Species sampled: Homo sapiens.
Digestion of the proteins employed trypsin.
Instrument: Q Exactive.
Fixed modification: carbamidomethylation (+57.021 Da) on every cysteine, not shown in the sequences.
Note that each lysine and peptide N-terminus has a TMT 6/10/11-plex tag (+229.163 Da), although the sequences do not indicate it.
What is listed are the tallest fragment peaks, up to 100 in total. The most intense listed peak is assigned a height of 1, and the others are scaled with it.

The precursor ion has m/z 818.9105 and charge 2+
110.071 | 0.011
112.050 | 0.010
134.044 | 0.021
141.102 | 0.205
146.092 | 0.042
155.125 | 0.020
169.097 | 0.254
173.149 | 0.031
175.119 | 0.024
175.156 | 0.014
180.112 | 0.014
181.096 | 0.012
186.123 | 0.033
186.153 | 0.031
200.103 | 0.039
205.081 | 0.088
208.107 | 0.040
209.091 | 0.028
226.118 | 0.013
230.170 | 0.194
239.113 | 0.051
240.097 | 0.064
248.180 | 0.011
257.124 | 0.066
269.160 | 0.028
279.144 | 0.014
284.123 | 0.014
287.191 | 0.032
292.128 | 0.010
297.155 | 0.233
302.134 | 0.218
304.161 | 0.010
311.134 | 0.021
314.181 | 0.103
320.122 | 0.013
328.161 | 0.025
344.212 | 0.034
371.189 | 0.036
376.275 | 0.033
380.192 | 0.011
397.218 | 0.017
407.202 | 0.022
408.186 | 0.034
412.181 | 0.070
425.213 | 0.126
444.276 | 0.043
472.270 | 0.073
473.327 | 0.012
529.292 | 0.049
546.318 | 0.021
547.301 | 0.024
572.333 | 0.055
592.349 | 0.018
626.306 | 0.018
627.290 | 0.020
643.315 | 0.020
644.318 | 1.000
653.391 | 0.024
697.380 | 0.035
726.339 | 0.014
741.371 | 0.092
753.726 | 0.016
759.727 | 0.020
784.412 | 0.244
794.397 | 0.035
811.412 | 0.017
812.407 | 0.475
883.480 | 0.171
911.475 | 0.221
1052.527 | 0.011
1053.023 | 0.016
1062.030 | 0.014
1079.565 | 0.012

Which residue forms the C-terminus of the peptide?
Aspartate, D.

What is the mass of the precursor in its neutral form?
1635.806 Da, the result of (m/z minus 1.00728) times 2.

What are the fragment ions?
- b5, 644.318
- b7, 812.407
- internal-PA, 169.097
- a7, 784.412
- internal-PAQ, 297.155
- b8, 911.475
- y3, 302.134
- internal-PA-CO, 141.102
- cleaved tag, 230.170
- a8, 883.480
- internal-PAQQ, 425.213
- b6, 741.371
- y2, 205.081
- b3, 472.270
- y4-H2O, 412.181
- internal-QQ, 257.124
- b4, 529.292
- a3, 444.276
- internal-AQ, 200.103
- b7-H2O, 794.397
- b2, 344.212
- b1, 287.191
- internal-AQQ, 328.161
- y1, 134.044
- b5-NH3, 627.290
- b5-H2O, 626.306
- y3-H2O, 284.123
- y7, 726.339
- internal-QP, 226.118
- b10, 1079.565

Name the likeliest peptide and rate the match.
GGQGDPAVPAQQPAD
Confidence in the match: 99%
Runners-up: none

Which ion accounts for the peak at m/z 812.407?
m/z 812.407 is identified as b7, representing the first 7 residues (GGQGDPA), charge 1+.

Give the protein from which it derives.
Zinc finger protein 185 (ZNF185, O15231), residues 430 to 444.